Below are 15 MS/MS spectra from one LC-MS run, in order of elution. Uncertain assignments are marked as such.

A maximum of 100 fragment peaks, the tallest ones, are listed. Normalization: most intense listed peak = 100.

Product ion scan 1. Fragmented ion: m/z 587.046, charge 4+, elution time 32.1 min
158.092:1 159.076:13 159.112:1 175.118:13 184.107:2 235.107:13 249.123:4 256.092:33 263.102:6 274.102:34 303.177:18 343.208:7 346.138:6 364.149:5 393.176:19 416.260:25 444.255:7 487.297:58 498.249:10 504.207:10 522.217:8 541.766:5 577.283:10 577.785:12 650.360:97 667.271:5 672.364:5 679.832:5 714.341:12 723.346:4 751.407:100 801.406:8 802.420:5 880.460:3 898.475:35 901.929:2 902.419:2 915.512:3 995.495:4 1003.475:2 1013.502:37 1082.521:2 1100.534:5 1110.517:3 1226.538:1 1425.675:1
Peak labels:
ion	m/z
y1 +R	175.118
y3 +PA	343.208
y4 +T	444.255
y6 +EV	672.364
y7 +E	801.406
b8	1003.475
b12^2+	679.832
b13^2+ +S	723.346
b16^2+ +VEE	901.929
y1-NH3	158.092
b13-H2O^2+	714.341
a2	159.112
Proposed peptide: VSNEWHHLVGAQSVEEVTPAR (prob. 90%)
Elemental formula: C102H157N31O33
Share of listed intensity explained: 10%
Probably mixed in: ASDFTYAIQR [z=2] - b2 159.076, b3 274.102, y2 303.177, y3 416.260, y4 487.297, b5 522.217, y5 650.360, y6 751.407, y7 898.475, y8 1013.502, y9 1100.534

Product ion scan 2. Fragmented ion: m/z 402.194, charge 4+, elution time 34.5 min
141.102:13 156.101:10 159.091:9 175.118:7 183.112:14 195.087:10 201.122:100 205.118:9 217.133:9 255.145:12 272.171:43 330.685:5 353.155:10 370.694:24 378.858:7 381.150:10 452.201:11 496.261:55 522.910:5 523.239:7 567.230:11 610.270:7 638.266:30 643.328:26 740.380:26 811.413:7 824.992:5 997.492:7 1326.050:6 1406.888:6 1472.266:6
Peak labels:
ion	m/z
y1 +R	175.118
y2 +P	272.171
y3^2+ +H	205.118
y4 +S	496.261
y5 +F	643.328
y6 +P	740.380
y6^2+	370.694
y7 +A	811.413
y8 +W	997.492
y9^3+ +H	378.858
y2-NH3	255.145
a2	201.122
int(GH)	195.087
int(DAGH)	381.150
int(AGHW)	452.201
immonium W	159.091
Proposed peptide: DLDAGHWAPFSHPR (prob. 99%)
Elemental formula: C73H100N22O20
Share of listed intensity explained: 71%

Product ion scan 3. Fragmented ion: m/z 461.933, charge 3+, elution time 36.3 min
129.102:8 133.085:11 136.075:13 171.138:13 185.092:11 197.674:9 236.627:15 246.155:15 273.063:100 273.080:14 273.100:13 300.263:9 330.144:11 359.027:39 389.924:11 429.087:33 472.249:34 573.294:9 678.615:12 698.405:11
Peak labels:
ion	m/z
y2 +AR	246.155
y4 +PE	472.249
y4^2+	236.627
y5 +T	573.294
b6	698.405
Proposed peptide: KLDIVELTPEAR (prob. 90%)
Elemental formula: C61H106N16O20
Share of listed intensity explained: 22%

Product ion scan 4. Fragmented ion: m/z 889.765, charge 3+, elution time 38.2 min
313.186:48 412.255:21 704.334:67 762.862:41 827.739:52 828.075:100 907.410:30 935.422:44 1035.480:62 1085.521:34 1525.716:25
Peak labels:
ion	m/z
y6	704.334
y14^2+	762.862
y19^2+	935.422
y21^2+ +SI	1035.480
y25^3+	827.739
int(PSK)	313.186
int(PSKV)	412.255
y25^3+ iso1	828.075
Proposed peptide: ADPSKVSIGGGSSPGGPDHLFPMETAR (prob. 60%)

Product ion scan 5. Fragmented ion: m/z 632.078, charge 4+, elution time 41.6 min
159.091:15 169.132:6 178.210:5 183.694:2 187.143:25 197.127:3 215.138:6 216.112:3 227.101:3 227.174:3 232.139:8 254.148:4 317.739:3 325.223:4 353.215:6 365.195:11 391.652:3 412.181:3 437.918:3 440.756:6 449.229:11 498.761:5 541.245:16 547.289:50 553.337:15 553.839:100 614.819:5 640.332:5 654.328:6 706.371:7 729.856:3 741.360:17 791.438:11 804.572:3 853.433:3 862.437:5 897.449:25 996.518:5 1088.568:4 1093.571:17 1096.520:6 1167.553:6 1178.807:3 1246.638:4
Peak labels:
ion	m/z
y2 +GR	232.139
y5 +GHD	541.245
y6 +I	654.328
y7 +S	741.360
y9 +GV	897.449
y9^2+	449.229
y10 +V	996.518
y10^2+	498.761
y11 +P	1093.571
y11^2+	547.289
y11^3+	365.195
y12^2+ +W	640.332
b2 +TL	215.138
b7	791.438
b10 +PEA	1088.568
b12 +TG	1246.638
b2-H2O	197.127
b12-H2O^2+	614.819
a2	187.143
int(PE)	227.101
int(PVG)	254.148
int(PVGV)	353.215
immonium W	159.091
Proposed peptide: TLQTHPLPEATGWPVGVSIGHDGR (prob. 90%)
Elemental formula: C112H173N33O34
Share of listed intensity explained: 58%

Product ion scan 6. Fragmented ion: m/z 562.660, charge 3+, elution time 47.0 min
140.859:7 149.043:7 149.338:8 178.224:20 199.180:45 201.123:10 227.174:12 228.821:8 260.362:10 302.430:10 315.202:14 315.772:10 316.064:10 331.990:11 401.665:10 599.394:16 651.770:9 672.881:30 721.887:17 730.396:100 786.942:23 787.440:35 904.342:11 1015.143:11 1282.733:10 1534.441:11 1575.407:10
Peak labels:
ion	m/z
y3 +PAK	315.202
y5 +RK	599.394
y11^2+	672.881
y12^2+ +D	730.396
y13^2+ +L	786.942
b2 +LL	227.174
y2-NH3	201.123
y12-NH3^2+	721.887
a2	199.180
y13^2+ iso1	787.440
Proposed peptide: LLDLEQFLDRKPAK (prob. 90%)
Elemental formula: C77H128N20O22
Share of listed intensity explained: 64%

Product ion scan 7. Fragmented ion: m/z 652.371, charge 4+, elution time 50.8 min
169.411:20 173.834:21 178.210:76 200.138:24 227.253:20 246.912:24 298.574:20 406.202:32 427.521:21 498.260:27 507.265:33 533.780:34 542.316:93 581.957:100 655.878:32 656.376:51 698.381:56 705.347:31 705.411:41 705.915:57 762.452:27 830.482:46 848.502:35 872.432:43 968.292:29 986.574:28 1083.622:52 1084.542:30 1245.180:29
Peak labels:
ion	m/z
y9	830.482
y11 +GV	986.574
y12 +P	1083.622
y12^2+	542.316
y14^2+ +NL	655.878
y15^2+ +V	705.411
b6	698.381
b9^2+ +VDT	507.265
b9-H2O^2+	498.260
b10-H2O^2+	533.780
y14^2+ iso1	656.376
y15^2+ iso1	705.915
Proposed peptide: RIELGEVDTALVNLPGVSAGAAAVRK (prob. 90%)
Elemental formula: C113H196N34O36
Share of listed intensity explained: 49%

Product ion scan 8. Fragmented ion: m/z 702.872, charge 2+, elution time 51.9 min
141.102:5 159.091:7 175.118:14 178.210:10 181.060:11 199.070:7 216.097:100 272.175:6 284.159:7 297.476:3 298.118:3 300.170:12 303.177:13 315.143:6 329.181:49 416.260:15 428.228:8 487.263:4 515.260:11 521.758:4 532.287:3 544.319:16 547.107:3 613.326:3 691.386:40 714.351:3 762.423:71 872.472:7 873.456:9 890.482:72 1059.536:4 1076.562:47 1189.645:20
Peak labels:
ion	m/z
y1 +R	175.118
y2 +Q	303.177
y3 +I	416.260
y4 +Q	544.319
y5 +F	691.386
y6 +A	762.423
y7 +Q	890.482
y8 +W	1076.562
y9 +L	1189.645
b2 +SQ	216.097
b3 +L	329.181
b4 +W	515.260
b6 +QA	714.351
y7-NH3	873.456
y8-NH3	1059.536
b2-NH3	199.070
a4	487.263
int(LW-CO)	272.175
int(LW)	300.170
int(WQ)	315.143
int(QLW)	428.228
immonium W	159.091
Proposed peptide: SQLWQAFQIQR (prob. 99%)
Elemental formula: C64H97N19O17
Share of listed intensity explained: 90%

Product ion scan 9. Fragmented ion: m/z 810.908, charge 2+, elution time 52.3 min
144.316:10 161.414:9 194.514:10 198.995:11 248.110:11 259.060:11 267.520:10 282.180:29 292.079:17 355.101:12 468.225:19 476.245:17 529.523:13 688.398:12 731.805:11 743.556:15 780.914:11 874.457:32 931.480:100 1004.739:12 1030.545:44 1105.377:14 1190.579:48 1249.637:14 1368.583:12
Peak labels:
ion	m/z
y4	476.245
y6 +LV	688.398
y8 +GE	874.457
y9 +G	931.480
y10 +V	1030.545
y11 +C(+57.02)	1190.579
b3-H2O	282.180
int(MC(+57.02))	292.079
Proposed peptide: LSVMC(+57.02)VGGELVDVSR (prob. 90%)
Elemental formula: C67H117N19O23S2
Share of listed intensity explained: 59%

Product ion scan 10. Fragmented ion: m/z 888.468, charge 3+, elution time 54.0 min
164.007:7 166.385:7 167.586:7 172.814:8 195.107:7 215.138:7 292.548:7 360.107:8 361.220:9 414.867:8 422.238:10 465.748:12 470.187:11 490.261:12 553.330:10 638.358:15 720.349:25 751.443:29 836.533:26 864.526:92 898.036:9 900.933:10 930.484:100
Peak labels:
ion	m/z
y3 +SVR	361.220
y4 +E	490.261
y6 +TE	720.349
y8 +PI	930.484
y8^2+	465.748
b6	638.358
b7 +L	751.443
b8 +L	864.526
a8	836.533
int(IT)	215.138
int(PEDQ)	470.187
Proposed peptide: RGDLPVLLPEDQTGELPITEESVR (prob. 90%)
Elemental formula: C115H191N31O41
Share of listed intensity explained: 78%

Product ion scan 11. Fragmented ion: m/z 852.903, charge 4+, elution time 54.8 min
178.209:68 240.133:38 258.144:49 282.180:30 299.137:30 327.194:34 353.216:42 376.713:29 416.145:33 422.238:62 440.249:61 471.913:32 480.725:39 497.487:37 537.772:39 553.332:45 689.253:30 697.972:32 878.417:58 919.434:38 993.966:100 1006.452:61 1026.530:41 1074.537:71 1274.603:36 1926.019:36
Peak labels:
ion	m/z
y8	878.417
y10 +PV	1074.537
y10^2+	537.772
b10	1006.452
int(PIA)	282.180
Proposed peptide: AGFRAEDATSPDSDVTDFGPIANPVSIADESTR (prob. 60%)

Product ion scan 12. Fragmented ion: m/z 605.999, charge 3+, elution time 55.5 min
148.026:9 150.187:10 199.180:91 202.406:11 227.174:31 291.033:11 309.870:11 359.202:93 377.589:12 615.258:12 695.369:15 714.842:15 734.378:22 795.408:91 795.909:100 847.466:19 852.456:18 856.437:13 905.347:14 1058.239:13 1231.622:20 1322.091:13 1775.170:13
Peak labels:
ion	m/z
y3 +PSR	359.202
y6 +FLD	734.378
y7 +L	847.466
y12^2+	695.369
y14^2+ +AE	795.408
b2 +LI	227.174
a2	199.180
y14^2+ iso1	795.909
Proposed peptide: LIAEDGELKLFLDPSR (prob. 90%)
Elemental formula: C82H134N20O26
Share of listed intensity explained: 70%

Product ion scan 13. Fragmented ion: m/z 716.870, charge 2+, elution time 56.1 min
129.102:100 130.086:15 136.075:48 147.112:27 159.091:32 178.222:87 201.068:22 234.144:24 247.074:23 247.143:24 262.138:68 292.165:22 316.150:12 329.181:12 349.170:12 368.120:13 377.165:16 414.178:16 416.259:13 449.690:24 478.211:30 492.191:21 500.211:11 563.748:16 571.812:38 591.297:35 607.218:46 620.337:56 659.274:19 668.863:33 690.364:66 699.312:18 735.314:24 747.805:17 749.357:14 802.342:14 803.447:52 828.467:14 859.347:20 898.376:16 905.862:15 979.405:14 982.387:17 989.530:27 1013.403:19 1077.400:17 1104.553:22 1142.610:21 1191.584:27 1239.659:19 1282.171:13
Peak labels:
ion	m/z
y1 +K	147.112
y2 +S	234.144
y3 +D	349.170
y4 +E	478.211
y5 +I	591.297
y6 +V	690.364
y7 +I	803.447
y8 +W	989.530
y9 +D	1104.553
y10 +S	1191.584
b4	329.181
y1-H2O	129.102
y1-NH3	130.086
int(LSD)	316.150
immonium W	159.091
Proposed peptide: GALSDWIVIEDSK (prob. 99%)
Elemental formula: C64H101N15O22
Share of listed intensity explained: 36%

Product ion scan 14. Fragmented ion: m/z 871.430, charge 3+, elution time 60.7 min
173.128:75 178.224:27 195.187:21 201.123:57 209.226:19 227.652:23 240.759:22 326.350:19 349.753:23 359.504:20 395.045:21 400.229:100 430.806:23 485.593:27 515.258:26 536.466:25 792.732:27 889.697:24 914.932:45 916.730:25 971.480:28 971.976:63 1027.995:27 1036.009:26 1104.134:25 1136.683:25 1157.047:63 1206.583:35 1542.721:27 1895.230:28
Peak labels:
ion	m/z
y3 +PQR	400.229
y4 +D	515.258
y15^2+	914.932
y16^2+ +L	971.480
y19^2+ +DQQ	1157.047
y20^2+ +V	1206.583
b2 +SL	201.123
a2	173.128
y16^2+ iso1	971.976
Proposed peptide: SLVDQQLSLIDELERNEDDPQR (prob. 90%)
Elemental formula: C108H178N32O43
Share of listed intensity explained: 49%

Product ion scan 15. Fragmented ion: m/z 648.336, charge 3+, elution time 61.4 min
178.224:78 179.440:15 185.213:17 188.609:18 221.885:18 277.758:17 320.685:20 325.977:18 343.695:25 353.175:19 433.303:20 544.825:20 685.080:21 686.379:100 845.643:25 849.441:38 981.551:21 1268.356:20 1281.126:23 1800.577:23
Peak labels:
ion	m/z
y6	686.379
y6^2+	343.695
y7 +Y	849.441
Proposed peptide: GEWTPLPAEIYPITEAR (prob. 60%)

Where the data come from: The sample was prepared from Mycolicibacterium smegmatis. FLAG pull-downs were used to find interaction partners of the essential transcription factor CarD and of ApeB in Mycobacterium smegmatis. Eluates from CarD-FLAG, ApeB-FLAG and untagged wild-type strains were analysed at exponential and stationary growth phase, one run each. The sample: material: cells; genotype: wild type (untagged); time: stationary phase (24 h); medium: Middlebrook 7H9 with 0.2% glycerol and 0.05% Tween 80; extract: anti-FLAG immunoprecipitation eluate. Digestion protease: trypsin. Instrument: Orbitrap Fusion Lumos (fragmentation by HCD).